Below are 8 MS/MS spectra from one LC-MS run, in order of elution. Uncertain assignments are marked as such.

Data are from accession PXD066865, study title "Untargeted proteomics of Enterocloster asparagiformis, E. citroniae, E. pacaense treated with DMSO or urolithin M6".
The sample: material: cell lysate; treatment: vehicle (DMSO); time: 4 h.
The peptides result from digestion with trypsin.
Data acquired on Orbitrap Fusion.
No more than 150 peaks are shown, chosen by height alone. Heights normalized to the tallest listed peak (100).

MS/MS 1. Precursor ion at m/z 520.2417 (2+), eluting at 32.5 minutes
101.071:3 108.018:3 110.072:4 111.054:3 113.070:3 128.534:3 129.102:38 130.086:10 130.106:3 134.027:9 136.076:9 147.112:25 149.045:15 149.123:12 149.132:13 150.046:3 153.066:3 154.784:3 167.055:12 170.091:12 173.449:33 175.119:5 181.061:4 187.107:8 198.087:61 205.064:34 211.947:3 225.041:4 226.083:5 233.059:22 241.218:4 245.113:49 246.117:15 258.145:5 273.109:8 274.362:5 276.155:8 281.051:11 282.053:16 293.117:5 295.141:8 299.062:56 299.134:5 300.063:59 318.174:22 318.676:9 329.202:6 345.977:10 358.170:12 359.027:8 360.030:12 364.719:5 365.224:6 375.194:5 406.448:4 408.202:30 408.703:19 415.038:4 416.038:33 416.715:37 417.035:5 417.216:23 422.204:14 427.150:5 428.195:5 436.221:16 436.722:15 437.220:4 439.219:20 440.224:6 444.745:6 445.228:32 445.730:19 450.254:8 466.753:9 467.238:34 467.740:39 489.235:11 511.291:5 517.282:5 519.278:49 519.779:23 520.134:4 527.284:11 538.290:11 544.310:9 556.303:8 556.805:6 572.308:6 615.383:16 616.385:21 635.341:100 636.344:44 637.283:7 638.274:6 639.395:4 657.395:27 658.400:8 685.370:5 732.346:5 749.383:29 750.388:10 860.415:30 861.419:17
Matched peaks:
  147.112 y1
  276.155 y2
  439.219 y3
  538.290 y4
  635.341 y5
  318.174 y5++
  749.383 y6
  375.194 y6++
  129.102 y1-H2O
  130.086 y1-NH3
  258.145 y2-H2O
  416.715 y7-H2O++
  489.235 internal-PVYE
  136.076 Y immonium
  130.106 y1-H2O isotope
  318.676 y5++ isotope
  417.216 y7-H2O++ isotope
  440.224 y3 isotope
  636.344 y5 isotope
  750.388 y6 isotope
Candidates, best first:
- (ac)-M(ox)TNPVYEK | 0.95

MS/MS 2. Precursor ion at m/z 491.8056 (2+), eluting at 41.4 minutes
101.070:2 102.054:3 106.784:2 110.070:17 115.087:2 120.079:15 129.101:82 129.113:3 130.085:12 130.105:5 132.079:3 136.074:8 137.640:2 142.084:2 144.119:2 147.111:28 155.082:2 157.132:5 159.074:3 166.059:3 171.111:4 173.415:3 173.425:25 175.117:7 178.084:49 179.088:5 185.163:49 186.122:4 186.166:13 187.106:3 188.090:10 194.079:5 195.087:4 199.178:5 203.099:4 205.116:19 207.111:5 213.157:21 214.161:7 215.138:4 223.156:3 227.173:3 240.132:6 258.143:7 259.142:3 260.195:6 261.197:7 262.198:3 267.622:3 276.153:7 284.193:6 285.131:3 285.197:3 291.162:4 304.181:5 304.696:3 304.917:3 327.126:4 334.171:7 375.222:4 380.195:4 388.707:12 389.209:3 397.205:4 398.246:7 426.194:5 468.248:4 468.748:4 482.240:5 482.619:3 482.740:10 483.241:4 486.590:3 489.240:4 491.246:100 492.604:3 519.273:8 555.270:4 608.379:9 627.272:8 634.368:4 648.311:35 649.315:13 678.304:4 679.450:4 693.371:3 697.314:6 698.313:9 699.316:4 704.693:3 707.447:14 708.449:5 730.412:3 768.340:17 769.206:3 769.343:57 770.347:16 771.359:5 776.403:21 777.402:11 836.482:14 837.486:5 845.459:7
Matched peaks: -
Candidates, best first: none found

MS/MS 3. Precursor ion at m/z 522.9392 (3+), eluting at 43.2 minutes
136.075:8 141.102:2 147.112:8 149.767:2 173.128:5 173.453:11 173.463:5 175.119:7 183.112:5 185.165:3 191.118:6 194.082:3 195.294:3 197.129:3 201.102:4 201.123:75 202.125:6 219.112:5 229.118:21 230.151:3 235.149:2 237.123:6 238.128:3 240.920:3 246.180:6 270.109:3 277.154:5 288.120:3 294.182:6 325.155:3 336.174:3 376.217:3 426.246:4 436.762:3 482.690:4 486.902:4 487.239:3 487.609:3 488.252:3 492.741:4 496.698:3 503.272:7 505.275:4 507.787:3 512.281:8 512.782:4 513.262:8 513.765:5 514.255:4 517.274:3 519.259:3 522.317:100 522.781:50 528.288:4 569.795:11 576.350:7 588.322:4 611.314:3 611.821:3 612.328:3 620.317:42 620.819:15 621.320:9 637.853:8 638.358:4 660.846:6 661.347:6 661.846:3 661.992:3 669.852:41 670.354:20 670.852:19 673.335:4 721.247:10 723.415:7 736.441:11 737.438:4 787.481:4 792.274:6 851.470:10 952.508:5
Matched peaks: -
Candidates, best first: no peptide assigned

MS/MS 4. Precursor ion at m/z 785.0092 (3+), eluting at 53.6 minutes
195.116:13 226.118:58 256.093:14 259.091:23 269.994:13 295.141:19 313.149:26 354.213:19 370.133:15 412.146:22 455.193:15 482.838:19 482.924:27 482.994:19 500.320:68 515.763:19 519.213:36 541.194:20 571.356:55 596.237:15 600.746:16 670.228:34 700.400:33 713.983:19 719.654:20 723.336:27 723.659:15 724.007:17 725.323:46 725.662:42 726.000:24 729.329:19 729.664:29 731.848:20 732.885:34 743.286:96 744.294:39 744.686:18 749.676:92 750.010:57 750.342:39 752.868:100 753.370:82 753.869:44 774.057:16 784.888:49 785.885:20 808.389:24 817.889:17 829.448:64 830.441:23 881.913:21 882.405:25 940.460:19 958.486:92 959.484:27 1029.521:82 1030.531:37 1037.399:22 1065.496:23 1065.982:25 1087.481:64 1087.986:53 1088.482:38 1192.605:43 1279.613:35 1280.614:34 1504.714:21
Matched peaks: -
Candidates, best first: unidentified

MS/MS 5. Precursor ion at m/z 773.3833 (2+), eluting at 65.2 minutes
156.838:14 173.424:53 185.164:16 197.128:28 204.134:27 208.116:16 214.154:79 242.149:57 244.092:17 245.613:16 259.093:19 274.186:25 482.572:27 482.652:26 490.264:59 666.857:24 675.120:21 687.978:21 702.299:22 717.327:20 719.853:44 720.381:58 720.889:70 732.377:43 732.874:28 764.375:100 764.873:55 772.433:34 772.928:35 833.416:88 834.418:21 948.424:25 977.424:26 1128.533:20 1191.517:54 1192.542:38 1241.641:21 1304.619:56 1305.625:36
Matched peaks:
  204.134 y2
  490.264 y6
  833.416 y9
  948.424 y10
  1191.517 y13
  1304.619 y14
  242.149 b2
  214.154 a2
  764.375 precursor-H2O++
  244.092 internal-GGE
  764.873 precursor-H2O++ isotope
  834.418 y9 isotope
  1305.625 y14 isotope
Candidates, best first:
- QIIGGEDPM(ox)VSGAAGK | 0.80

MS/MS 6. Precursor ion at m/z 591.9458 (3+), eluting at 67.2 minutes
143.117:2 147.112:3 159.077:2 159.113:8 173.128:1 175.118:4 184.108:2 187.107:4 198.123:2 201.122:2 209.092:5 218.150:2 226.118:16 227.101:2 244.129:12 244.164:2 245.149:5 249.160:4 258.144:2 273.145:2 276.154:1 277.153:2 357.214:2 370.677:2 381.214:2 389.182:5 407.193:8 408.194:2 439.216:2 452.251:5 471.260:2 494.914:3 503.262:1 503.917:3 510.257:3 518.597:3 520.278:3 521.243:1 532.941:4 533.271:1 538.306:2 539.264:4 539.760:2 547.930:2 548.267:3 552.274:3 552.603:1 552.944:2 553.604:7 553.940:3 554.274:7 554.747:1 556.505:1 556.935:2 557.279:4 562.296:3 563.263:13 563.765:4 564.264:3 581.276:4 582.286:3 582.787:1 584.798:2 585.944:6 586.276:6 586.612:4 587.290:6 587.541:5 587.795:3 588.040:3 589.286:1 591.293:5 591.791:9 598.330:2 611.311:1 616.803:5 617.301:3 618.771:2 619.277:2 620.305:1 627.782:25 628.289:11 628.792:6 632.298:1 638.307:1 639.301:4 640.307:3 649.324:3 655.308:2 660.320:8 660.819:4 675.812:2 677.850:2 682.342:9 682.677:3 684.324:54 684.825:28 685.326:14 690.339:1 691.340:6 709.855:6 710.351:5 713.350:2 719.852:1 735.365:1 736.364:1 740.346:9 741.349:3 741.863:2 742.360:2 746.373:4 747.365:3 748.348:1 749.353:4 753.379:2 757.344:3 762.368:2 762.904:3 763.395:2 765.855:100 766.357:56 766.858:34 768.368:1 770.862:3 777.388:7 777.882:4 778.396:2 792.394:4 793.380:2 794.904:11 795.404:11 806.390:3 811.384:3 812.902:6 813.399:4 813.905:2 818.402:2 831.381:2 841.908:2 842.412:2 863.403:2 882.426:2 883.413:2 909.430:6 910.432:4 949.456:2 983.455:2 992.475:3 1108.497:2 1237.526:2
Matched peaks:
  175.118 y1
  563.263 y8++
  627.782 y9++
  684.324 y10++
  765.855 y11++
  553.604 y12+++
  244.129 b2
  407.193 b3
  520.278 b4
  649.324 b5
  831.381 y6-NH3
  1108.497 y8-NH3
  554.747 y8-NH3++
  1237.526 y9-NH3
  618.771 y9-H2O++
  675.812 y10-NH3++
  757.344 y11-NH3++
  226.118 b2-H2O
  227.101 b2-NH3
  389.182 b3-H2O
  632.298 b5-NH3
  585.944 precursor-H2O+++
  249.160 internal-YI-CO
  277.153 internal-YI
  408.194 b3 isotope
  553.940 y12+++ isotope
  554.274 y12+++ 2nd isotope
  563.765 y8++ isotope
  564.264 y8++ 2nd isotope
  586.276 precursor-H2O+++ isotope
  586.612 precursor-H2O+++ 2nd isotope
  619.277 y9-H2O++ isotope
  628.289 y9++ isotope
  628.792 y9++ 2nd isotope
  684.825 y10++ isotope
  685.326 y10++ 2nd isotope
  766.357 y11++ isotope
  766.858 y11++ 2nd isotope
Candidates, best first:
- DKYIENYC[+58.0055]ENIRR | 0.90

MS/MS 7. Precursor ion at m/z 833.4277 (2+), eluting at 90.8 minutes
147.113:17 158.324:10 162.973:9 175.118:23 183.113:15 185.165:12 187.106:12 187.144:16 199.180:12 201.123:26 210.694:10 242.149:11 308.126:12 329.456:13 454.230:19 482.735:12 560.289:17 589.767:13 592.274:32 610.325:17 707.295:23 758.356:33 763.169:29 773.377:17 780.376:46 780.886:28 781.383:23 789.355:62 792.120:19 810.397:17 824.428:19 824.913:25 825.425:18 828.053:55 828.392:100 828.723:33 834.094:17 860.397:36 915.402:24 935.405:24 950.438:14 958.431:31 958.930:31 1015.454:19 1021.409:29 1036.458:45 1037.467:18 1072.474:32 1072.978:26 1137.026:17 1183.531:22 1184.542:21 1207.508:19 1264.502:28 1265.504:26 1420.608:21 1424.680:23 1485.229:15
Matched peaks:
  175.118 y1
  592.274 y6
  707.295 y7
  935.405 y9
  1036.458 y10
  1183.531 y11
  1424.680 y13
  824.428 precursor-H2O++
  824.913 precursor-NH3++
  1037.467 y10 isotope
  1184.542 y11 isotope
Candidates, best first:
- KLLQFTLDDGSGTDR | 0.90

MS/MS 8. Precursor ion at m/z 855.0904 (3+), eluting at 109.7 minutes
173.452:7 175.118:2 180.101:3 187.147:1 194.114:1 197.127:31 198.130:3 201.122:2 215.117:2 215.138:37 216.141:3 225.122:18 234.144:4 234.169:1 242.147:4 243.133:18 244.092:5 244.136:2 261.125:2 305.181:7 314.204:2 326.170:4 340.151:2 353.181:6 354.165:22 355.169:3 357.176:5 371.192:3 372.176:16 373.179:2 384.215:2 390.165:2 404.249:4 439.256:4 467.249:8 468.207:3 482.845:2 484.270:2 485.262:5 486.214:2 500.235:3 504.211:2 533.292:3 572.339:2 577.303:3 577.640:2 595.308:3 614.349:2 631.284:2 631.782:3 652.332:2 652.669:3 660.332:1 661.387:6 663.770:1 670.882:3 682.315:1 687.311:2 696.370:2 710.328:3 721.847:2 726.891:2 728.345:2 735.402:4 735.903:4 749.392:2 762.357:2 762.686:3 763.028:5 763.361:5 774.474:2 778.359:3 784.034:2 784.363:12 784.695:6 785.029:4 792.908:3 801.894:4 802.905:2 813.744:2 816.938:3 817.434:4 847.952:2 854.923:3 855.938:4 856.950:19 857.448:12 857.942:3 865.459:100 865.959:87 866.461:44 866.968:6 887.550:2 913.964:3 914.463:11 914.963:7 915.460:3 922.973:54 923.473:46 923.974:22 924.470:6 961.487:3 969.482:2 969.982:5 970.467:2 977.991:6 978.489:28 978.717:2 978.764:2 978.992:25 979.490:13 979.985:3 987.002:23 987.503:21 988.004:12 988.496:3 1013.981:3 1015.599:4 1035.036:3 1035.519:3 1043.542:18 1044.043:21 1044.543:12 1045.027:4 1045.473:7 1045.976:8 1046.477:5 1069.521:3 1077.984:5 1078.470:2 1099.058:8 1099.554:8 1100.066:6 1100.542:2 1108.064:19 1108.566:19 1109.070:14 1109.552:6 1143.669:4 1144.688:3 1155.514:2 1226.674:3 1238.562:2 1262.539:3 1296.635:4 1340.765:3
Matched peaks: -
Candidates, best first: no confident match